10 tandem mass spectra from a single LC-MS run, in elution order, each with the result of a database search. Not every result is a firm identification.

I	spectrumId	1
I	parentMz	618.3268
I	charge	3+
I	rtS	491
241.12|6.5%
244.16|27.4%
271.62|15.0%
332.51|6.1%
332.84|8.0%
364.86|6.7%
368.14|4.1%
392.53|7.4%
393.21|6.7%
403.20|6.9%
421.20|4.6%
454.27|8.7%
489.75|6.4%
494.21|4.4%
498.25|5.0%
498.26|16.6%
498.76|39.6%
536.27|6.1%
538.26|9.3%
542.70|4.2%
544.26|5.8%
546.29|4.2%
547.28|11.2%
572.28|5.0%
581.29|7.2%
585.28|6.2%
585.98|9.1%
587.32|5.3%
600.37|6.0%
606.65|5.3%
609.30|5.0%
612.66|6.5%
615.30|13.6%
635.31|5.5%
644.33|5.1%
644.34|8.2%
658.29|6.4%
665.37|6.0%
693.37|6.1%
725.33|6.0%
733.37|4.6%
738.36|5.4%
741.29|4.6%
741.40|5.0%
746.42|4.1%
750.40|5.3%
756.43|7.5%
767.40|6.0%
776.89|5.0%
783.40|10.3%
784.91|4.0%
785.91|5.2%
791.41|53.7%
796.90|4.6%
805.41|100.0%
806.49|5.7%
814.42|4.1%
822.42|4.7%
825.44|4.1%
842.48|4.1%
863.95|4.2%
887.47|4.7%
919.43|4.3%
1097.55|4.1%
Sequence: RQPC(cam)PVTRPPPPPEPK, probability 0.25; else anything else, probability 0.75
Peak annotations: b8-17^2 489.75; b8^2 498.26; precursor-17^3 612.66; b6 738.36; y14^2 784.91; b14-17^2 796.90; b14^2 805.41

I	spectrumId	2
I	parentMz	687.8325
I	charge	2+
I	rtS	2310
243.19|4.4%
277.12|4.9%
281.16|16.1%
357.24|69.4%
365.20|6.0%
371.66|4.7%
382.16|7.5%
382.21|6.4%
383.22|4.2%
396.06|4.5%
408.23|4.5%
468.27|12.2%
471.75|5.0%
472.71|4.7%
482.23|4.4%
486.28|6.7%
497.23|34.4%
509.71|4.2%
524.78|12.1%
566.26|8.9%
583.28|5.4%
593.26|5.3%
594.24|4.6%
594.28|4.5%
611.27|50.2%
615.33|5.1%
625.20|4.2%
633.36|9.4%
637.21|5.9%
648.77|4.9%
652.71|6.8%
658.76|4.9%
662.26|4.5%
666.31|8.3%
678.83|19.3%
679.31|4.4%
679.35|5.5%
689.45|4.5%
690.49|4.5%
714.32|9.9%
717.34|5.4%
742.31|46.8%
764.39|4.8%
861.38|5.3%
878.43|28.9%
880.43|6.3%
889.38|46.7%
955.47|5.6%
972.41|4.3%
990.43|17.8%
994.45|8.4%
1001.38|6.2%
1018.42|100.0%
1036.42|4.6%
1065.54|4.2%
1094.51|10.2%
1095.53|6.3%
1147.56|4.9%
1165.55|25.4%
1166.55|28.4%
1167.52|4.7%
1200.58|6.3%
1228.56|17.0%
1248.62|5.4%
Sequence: none found

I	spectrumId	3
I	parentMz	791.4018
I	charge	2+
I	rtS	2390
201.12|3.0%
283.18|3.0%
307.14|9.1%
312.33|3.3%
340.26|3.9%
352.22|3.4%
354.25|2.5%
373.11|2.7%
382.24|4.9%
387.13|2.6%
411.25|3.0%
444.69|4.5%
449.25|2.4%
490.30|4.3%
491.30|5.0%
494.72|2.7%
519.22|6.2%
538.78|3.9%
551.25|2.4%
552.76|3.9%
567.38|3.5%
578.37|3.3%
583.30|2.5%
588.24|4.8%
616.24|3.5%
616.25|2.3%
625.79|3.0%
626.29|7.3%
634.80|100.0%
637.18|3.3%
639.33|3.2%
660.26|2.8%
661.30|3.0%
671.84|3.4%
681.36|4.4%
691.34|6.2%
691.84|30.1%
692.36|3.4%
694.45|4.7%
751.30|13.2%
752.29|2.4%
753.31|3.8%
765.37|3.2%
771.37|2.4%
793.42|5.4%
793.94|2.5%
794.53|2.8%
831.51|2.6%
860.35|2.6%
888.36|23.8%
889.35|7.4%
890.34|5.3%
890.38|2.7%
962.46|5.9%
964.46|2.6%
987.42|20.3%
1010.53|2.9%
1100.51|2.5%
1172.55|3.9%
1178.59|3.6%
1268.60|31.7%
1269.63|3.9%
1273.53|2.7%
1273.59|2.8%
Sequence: SIIPAIVHYS(-h2o)PDC(cam)K, probability 0.85; else anything else, probability 0.15
Elemental formula: C72H112N18O20S
Stretches of unproven order: S1-I2, P11-D12, C13-K14
Peak annotations: b2 201.12; y2 307.14; b4 411.25; y7^2 444.69; y4 519.22; y5 588.24; y11-18^2 625.79; y11-17^2 626.29; y11^2 634.80; y12^2 691.34; b7 694.45; y6 751.30; b8 831.51; y7 888.36; y8 987.42; y9 1100.51; y11 1268.60

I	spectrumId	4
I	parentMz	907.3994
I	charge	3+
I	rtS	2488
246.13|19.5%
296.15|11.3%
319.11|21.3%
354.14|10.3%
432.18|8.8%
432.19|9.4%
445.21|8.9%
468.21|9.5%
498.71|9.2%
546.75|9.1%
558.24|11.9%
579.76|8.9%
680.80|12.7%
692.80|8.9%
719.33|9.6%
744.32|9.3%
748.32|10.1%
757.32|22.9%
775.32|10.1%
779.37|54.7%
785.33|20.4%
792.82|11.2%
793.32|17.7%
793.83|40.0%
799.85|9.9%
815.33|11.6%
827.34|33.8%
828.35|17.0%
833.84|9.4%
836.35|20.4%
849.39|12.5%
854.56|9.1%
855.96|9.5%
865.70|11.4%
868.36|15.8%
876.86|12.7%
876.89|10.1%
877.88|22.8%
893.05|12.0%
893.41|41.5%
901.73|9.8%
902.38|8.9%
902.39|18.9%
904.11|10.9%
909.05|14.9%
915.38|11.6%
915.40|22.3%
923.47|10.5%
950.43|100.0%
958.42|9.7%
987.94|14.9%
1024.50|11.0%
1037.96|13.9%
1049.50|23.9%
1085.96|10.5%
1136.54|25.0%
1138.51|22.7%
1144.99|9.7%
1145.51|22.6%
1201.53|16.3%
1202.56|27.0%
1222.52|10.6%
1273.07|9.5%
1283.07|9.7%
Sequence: SAC(cam)LTNTIHC(cam)PEEASVGNPEGAFMK, probability 0.90
Elemental formula: C113H178N32O40S3
Stretches of unproven order: S1-C3, T5-T7, I8-C10, P11-E12, P19-K25
Peak annotations: b3 319.11; b4 432.19; b10^2 579.76; b12^2 692.80; b7 748.32; b13^2 757.32; y7 779.37; b14^2 792.82; b14^2+i 793.32; b15-18^2 827.34; b15^2 836.35; b16-18^2 876.89; y8 893.41; precursor-17^3 901.73; y9 950.43; y10 1049.50; y20-17^2 1085.96; y11 1136.54; y21^2 1144.99; y22^2 1201.53; y23-17^2 1273.07

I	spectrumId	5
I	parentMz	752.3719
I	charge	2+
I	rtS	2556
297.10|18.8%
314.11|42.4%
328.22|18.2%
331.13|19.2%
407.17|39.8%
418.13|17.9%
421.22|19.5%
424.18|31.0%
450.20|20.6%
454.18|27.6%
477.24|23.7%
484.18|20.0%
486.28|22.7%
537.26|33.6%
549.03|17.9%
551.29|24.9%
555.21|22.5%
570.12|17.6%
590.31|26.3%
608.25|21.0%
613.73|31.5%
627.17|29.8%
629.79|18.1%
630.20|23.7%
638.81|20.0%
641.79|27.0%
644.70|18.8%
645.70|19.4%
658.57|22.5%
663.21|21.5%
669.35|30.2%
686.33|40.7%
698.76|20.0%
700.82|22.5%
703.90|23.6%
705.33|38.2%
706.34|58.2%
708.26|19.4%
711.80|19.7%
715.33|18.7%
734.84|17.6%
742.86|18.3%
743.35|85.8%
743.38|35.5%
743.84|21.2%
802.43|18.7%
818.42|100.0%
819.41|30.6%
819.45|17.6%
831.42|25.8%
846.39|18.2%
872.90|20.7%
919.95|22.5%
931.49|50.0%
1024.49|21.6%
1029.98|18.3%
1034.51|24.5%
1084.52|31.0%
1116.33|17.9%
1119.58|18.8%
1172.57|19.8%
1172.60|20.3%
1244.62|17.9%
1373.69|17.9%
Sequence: MQ(-nh3)AASTLIDGLSGEK, probability 0.30; else anything else, probability 0.70
Peak annotations: b3 314.11; TLI internal 328.22; b5-18 454.18; y11-18^2 551.29; b6-18 555.21; y6 590.31; y7 705.33; precursor-18^2 743.35; precursor-17^2 743.84; y8 818.42; y9 931.49; b11 1084.52; y11 1119.58; y12-18 1172.60; y13-17 1244.62

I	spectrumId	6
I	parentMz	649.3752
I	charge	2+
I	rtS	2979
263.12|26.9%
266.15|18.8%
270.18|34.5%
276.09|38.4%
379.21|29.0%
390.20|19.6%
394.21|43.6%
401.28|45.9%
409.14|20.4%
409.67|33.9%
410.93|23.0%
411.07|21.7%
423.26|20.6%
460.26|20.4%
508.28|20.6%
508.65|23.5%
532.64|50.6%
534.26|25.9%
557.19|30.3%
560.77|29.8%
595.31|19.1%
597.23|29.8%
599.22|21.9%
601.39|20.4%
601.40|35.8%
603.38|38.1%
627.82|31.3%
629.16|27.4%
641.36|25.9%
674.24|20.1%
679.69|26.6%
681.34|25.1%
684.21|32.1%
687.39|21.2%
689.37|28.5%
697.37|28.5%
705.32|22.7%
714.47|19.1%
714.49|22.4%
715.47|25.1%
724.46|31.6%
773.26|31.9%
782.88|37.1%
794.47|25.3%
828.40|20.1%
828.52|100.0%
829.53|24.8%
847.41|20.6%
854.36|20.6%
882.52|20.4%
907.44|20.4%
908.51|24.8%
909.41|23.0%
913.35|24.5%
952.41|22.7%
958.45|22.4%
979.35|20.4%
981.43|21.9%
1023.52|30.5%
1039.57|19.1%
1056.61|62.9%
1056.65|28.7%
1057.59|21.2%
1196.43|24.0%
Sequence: LQNNNLLSIIR, probability 0.98
Elemental formula: C56H100N18O17
Stretches of unproven order: L1-Q2, L7-S8, I9-R11
Peak annotations: y3 401.28; y5 601.40; b6 697.37; y6 714.49; y7 828.52; y9-17 1039.57; y9 1056.61

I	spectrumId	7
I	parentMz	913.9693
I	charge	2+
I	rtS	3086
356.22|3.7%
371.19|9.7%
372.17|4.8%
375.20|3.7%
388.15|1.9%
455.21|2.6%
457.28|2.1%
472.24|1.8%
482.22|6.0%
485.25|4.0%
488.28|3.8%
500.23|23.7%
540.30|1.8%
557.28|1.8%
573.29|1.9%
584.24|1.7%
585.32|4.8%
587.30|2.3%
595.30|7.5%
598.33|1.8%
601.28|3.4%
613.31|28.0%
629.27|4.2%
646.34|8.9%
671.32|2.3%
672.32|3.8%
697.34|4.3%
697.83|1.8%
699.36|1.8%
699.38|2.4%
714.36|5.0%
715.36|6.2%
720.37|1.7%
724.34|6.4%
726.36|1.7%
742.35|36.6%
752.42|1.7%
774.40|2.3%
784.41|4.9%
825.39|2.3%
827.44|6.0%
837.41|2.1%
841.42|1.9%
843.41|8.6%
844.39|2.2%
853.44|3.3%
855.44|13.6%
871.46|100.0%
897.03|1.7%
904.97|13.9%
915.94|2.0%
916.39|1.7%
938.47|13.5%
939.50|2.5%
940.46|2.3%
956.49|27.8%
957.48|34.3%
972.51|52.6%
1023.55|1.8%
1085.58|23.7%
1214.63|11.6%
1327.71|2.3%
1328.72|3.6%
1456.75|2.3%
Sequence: AGELELELTPQGTLAER, probability 0.50; else AGELELEITPQGTLAER, probability 0.50
Mass alone cannot separate the I and L versions.
Peak annotations, taking the likeliest candidate: b4 371.19; ELE internal 372.17; y3 375.20; b5-18 482.22; ELEL internal 485.25; y4 488.28; b5 500.23; a6 585.32; b6-18 595.30; b6 613.31; y6 646.34; a7 714.36; y13-17^2 720.37; b7-18 724.34; b7 742.35; y7 774.40; y15-17^2 841.42; y8-18 853.44; b8 855.44; y8 871.46; precursor-18^2 904.97; b9-18 938.47; b9 956.49; y9 972.51; y10 1085.58; y11 1214.63; y12 1327.71; y13 1456.75

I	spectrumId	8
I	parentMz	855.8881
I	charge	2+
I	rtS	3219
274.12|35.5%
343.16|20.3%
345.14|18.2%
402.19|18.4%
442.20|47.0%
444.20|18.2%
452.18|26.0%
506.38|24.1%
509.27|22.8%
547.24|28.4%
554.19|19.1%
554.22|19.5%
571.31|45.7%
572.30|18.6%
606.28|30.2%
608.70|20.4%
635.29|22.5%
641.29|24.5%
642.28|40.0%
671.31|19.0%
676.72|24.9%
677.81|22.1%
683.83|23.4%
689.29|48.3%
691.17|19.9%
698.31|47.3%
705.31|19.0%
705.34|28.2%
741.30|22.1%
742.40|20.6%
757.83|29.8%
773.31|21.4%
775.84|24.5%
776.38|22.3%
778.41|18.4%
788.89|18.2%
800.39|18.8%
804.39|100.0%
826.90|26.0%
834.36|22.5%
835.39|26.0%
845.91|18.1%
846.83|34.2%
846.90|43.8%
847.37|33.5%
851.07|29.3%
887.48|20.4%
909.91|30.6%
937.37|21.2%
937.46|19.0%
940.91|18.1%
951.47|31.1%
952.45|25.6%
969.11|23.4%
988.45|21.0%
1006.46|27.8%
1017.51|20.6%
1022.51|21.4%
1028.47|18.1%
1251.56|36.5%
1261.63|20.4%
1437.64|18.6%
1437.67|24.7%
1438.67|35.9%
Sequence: C(cam)LSVNDAFVTGEWGR, probability 0.75; else anything else, probability 0.25
Peak annotations: b2 274.12; b4-18 442.20; b6 689.29; y6 705.34; y7 804.39; precursor-18^2 846.90; precursor-17^2 847.37; y8 951.47; b9-18 988.45; b9 1006.46; y9 1022.51; y11 1251.56; y13 1437.67; y13+i 1438.67

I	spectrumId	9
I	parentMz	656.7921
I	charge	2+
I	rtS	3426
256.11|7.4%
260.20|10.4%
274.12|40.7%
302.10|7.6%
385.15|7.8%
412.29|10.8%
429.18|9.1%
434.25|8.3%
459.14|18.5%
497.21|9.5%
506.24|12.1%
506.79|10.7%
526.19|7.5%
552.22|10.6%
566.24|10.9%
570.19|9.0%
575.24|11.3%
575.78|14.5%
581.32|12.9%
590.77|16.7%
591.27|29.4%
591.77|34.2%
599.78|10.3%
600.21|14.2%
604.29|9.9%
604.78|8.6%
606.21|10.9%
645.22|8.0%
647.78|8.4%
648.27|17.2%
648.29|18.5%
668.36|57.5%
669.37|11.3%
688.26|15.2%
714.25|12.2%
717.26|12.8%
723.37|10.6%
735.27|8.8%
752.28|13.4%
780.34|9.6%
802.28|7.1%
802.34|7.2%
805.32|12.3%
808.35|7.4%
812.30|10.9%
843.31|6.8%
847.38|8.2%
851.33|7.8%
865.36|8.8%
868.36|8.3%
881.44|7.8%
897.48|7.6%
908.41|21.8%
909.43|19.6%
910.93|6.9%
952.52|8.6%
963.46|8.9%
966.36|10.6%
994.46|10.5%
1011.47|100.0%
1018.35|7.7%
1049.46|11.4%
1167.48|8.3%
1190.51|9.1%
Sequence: DWMT(-h2o)ESFSSLK, probability 0.55; else DWMTE(-h2o)SFSSLK, probability 0.30; else anything else, probability 0.15
The peaks do not settle the modification site.
Peak annotations, taking the likeliest candidate: y2 260.20; a2 274.12; b2 302.10; y4 434.25; y9^2 506.24; y5 581.32; y10-17^2 590.77; b5 645.22; precursor-18^2 647.78; precursor-17^2 648.29; y6 668.36; b6-18 714.25; b8 966.36; y9-17 994.46; y9 1011.47

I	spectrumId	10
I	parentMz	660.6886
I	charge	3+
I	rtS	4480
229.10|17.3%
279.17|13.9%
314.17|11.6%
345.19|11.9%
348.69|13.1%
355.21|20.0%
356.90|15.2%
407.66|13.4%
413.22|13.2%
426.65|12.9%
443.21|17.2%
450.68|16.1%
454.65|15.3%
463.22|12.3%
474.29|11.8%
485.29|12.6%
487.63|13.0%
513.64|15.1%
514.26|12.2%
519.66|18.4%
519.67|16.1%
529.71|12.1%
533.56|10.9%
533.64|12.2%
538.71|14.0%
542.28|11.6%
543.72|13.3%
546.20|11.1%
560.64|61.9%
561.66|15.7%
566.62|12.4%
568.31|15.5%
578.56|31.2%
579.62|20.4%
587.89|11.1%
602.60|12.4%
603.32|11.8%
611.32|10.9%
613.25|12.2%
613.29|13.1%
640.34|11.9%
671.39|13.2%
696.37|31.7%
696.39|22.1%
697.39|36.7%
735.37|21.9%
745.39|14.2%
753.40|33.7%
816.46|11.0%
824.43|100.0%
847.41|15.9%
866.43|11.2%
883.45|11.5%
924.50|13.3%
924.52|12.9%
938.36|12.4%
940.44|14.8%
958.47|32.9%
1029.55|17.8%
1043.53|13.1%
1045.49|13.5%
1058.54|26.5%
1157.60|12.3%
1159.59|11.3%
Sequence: IPN(deam)IYAIGDVVAGPMLAHK, probability 0.30; else IPNIYAIGDVVAGPMLAHK as its M+1 isotope, probability 0.30; else anything else, probability 0.40
Deamidation and a 13C precursor both add about 1 Da.
Peak annotations, taking the likeliest candidate: y6^2 348.69; y3 355.21; y6 696.37; y7 753.40; y8 824.43; b9 958.47

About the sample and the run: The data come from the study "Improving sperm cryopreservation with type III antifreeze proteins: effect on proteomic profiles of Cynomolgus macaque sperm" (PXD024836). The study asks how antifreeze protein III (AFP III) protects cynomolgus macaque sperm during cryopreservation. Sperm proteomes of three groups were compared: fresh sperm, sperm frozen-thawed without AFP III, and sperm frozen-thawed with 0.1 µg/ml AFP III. Proteolysis: trypsin. For these measurements the instrument was timsTOF Pro.